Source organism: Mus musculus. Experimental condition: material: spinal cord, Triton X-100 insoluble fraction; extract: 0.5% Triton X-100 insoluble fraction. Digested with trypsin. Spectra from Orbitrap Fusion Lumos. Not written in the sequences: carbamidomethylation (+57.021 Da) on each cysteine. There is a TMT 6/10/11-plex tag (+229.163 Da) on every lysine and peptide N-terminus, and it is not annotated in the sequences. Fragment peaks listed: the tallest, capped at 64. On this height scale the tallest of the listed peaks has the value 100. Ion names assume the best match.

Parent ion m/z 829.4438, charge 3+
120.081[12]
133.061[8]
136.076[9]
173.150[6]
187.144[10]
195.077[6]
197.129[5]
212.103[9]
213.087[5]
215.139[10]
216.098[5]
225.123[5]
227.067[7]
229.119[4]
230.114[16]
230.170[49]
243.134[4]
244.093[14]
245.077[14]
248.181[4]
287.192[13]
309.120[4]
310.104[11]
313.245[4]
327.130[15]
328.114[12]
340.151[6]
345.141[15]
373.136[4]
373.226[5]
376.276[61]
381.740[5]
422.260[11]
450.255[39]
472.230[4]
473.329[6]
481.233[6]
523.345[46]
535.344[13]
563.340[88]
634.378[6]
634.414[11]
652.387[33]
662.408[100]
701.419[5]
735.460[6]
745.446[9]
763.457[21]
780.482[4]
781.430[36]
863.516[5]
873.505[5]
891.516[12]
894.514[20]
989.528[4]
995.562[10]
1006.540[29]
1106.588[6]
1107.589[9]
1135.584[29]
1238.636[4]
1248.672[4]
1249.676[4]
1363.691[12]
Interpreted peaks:
376.276  y1 +K
523.345  y2 +F
652.387  y3 +E
781.430  y4 +E
894.514  y5 +L
995.562  y6 +T
287.192  b1 +G
450.255  b2 +Y
563.340  b3 +L
662.408  b4 +V
763.457  b5 +T
891.516  b6 +Q
1006.540  b7 +D
1135.584  b8 +E
1248.672  b9 +L
1363.691  b10 +D
634.378  y3-H2O
1106.588  y7-NH3
745.446  b5-H2O
873.505  b6-H2O
422.260  a2
535.344  a3
634.414  a4
735.460  a5
863.516  a6
1107.589  a8
187.144  TL-CO internal
197.129  TL-H2O internal
212.103  TQ-H2O internal
215.139  TL internal
216.098  QD-CO internal
225.123  EL-H2O internal
227.067  DE-H2O internal
229.119  LD internal
230.114  TQ internal
243.134  EL internal
244.093  QD internal
245.077  DE internal
327.130  TQD-H2O internal
345.141  TQD internal
373.136  QDE internal
120.081  Imm-F
136.076  Imm-Y
230.170  whole tag
1249.676  b9 13C
Candidate sequences: {"GYLVTQDELDQTLEEFK": "99%"}
Monoisotopic mass: 2485.2994 Da | Share of listed intensity explained: 89% | Protein match: DNA-directed RNA polymerases I, II, and III subunit RPABC1 (Polr2e, Q80UW8) | Organism: Mus musculus